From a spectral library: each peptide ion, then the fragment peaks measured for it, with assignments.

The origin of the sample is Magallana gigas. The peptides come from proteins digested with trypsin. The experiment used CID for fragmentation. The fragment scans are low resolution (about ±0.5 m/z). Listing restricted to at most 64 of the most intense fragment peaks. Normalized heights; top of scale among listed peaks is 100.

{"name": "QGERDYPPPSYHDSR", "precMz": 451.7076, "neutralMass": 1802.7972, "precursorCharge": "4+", "data": [[175.20, 3, "y1"], [185.12, 3], [242.07, 2], [243.23, 3], [257.69, 5], [262.22, 10, "y2"], [284.79, 11, "b5-H2O 2+"], [352.76, 19, "y9 3+"], [361.37, 3], [366.30, 5], [377.30, 3, "y3"], [395.13, 2], [409.45, 2], [413.05, 2], [414.76, 5], [415.41, 3], [416.28, 3], [419.63, 2], [420.72, 2], [423.52, 2], [425.58, 2], [429.04, 5], [430.08, 3], [431.37, 6], [432.60, 5], [433.43, 8], [434.28, 8], [435.31, 4], [438.43, 4], [439.69, 7], [440.58, 2], [442.06, 100], [442.96, 88], [444.06, 3], [445.05, 3], [460.40, 2], [463.50, 2], [470.80, 4], [479.94, 22, "y8 2+"], [502.81, 3], [509.14, 17], [514.29, 4, "y4"], [515.14, 4], [528.50, 27, "y9 2+"], [531.26, 3], [540.23, 4], [546.34, 4], [553.46, 2], [555.59, 7], [559.40, 3], [562.21, 3], [563.25, 3], [568.60, 3], [569.33, 6], [596.61, 13], [609.98, 6], [628.03, 4], [637.01, 3], [660.40, 18, "y5-NH3"], [661.39, 4, "y5-NH3 M+1"], [700.38, 4], [716.40, 12], [717.45, 6], [732.32, 9, "b6-NH3"]]}
Confidence in the match: 99%